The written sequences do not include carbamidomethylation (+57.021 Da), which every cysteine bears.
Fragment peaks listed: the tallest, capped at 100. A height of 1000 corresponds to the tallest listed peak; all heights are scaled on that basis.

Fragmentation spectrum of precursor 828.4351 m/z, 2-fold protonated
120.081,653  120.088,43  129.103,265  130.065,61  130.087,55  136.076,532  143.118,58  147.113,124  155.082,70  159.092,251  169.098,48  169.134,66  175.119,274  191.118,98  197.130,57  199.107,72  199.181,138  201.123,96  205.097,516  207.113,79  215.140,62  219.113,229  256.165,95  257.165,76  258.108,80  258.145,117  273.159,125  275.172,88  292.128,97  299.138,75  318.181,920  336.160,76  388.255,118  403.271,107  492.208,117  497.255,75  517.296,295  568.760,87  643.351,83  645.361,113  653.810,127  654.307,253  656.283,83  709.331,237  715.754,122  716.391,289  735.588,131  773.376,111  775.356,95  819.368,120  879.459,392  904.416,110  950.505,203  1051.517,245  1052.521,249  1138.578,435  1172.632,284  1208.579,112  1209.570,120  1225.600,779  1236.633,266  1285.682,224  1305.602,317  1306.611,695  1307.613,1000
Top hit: FGLISSTAYAQEIQK, probability 99%
Modified residues: none
Elemental formula: C75H118N18O24
Calculated mass: 1654.8566 Da
Precursor error: -0.6 ppm
Explained intensity: 46%
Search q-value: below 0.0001
Protein: Nuclear factor interleukin-3-regulated protein (NFIL3, Q16649)
Protein positions: 126-140
Species: Homo sapiens
Residues whose order the peaks leave open: F1-G2, S6-T7
Explained peaks: 318.18 is b(3); 1225.60 is y(11); 120.08 is Imm-F; 136.08 is Imm-Y; 205.10 is b(2); 1138.58 is y(10); 879.46 is y(7); 517.30 is y(4); 716.39 is y(6); 129.10 is y(1)-H2O; 950.51 is y(8); 147.11 is y(1); 388.26 is y(3); 492.21 is internal-YAQE; 258.15 is y(2)-NH3; 645.36 is y(5); 1208.58 is y(11)-NH3; 201.12 is internal-IS; 275.17 is y(2); 258.11 is internal-QE; 130.09 is y(1)-NH3

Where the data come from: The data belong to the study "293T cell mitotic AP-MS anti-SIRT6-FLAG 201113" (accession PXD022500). The sample is from Homo sapiens. Sample details: strain: HEK293T; material: cells; treatment: paclitaxel (mitotic arrest); time: mitosis; medium: DMEM with 10% fetal bovine serum; extract: anti-FLAG immunoprecipitation, in-gel digest. Cleavage enzyme: trypsin. The mass spectrometer used was Q Exactive HF, with HCD as the fragmentation method.